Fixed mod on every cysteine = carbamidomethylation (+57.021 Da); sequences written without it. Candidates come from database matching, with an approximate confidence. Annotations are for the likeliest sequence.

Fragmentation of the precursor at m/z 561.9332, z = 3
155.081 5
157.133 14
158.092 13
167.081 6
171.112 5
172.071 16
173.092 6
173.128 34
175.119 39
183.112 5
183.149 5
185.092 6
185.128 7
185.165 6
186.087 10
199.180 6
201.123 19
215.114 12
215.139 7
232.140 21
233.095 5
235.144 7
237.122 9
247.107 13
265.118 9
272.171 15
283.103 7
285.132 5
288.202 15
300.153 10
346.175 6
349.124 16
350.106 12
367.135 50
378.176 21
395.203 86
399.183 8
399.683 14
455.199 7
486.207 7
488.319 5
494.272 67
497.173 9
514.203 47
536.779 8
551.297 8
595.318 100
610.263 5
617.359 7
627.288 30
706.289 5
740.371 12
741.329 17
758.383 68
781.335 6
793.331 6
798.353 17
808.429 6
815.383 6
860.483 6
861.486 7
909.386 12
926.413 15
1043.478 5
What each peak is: y1 at 175.12, y2 at 232.14, y3 at 395.20, y4 at 494.27, y5 at 595.32, y6 at 758.38, b3 at 367.14, b4 at 514.20, b5 at 627.29, b6 at 741.33, b7 at 798.35, b7^2 at 399.68, b8 at 926.41, y1-NH3 at 158.09, y2-NH3 at 215.11, y3-NH3 at 378.18, y6-H2O at 740.37, b3-H2O at 349.12, b3-NH3 at 350.11, b4-NH3 at 497.17, b5-NH3 at 610.26, b8-NH3 at 909.39, b8-NH3^2 at 455.20, a4 at 486.21, int(NG) at 172.07, int(TV-CO) at 173.13, int(TV-H2O) at 183.11, int(GQ) at 186.09, int(TV) at 201.12, int(YT-CO) at 237.12, int(YT-H2O) at 247.11, int(YT) at 265.12, int(HF) at 285.13
Interpretation: DNHFLNGQYTVYGR (confident)
Calculated monoisotopic mass: 1682.7801 Da | Mass error: -1.4 ppm | Explained intensity: 79% | Cleavages seen: 11 of 13 | Protein match: Peptidyl-prolyl cis-trans isomerase (SPO2234, Q5LR95) | Taxon: Ruegeria pomeroyi | Observed mass: 1682.778 Da

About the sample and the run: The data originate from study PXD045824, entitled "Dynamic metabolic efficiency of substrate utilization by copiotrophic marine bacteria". Organisms in this study: Alteromonas macleodii and Ruegeria pomeroyi DSS-3. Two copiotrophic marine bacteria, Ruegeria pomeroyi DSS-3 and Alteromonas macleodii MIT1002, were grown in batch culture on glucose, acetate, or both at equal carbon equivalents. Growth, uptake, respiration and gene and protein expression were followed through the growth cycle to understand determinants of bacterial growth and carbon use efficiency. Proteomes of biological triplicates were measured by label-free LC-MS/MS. The sample: strain: DSS-3; material: cells; medium: acetate. The protease used was trypsin. The mass spectrometer was Orbitrap Fusion.